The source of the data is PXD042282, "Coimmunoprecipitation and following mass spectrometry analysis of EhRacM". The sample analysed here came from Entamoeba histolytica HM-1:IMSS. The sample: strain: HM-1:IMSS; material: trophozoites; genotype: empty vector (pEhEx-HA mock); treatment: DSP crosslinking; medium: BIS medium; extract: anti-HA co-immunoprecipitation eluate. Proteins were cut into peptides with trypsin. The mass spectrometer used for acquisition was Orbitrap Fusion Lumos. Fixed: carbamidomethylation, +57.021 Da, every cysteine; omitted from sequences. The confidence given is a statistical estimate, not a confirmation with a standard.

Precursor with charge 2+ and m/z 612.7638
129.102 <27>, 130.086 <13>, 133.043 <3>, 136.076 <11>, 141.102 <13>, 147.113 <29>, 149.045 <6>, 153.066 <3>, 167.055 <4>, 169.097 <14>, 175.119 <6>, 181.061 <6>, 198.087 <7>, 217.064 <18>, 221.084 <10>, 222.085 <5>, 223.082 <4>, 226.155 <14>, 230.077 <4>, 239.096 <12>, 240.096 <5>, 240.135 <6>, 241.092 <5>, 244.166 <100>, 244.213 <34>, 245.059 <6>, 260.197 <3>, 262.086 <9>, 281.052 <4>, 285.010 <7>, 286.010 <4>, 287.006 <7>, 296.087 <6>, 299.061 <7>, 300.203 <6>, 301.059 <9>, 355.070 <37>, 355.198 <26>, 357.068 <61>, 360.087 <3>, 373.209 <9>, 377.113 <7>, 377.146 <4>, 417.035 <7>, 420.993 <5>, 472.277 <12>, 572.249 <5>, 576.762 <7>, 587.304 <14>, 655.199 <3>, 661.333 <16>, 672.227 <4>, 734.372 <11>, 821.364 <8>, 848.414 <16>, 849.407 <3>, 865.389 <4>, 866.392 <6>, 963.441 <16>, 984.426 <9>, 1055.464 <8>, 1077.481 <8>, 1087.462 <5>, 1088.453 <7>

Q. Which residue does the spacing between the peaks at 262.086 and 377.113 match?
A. It works out to 115.027, which fits aspartate (D) (residue mass 115.027).

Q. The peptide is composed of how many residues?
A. The peptide is 10 residues long.

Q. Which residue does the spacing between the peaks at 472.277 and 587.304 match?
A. Measured gap 115.027 versus residue mass 115.027: a match to aspartate (D).

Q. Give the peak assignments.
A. 244.166 [y2] | 147.113 [y1] | 129.102 [y1-H2O] | 355.198 [y3-H2O] | 848.414 [y7] | 963.441 [y8] | 587.304 [y5] | 226.155 [y2-H2O] | 130.086 [y1-NH3] | 472.277 [y4] | 734.372 [y6] | 262.086 [b2] | 373.209 [y3] | 1077.481 [y9] | 377.113 [b3] | 198.087 [b2-CH4SO] | 245.059 [b2-NH3] | 377.146 [internal DNF] | 360.087 [b3-NH3]

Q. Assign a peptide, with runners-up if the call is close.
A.
#1 M[Oxidation]NDNFDVEPK: near certain, 99%

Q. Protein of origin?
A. Uncharacterized protein (EHI_083620, C4M946), residues 1169 to 1178.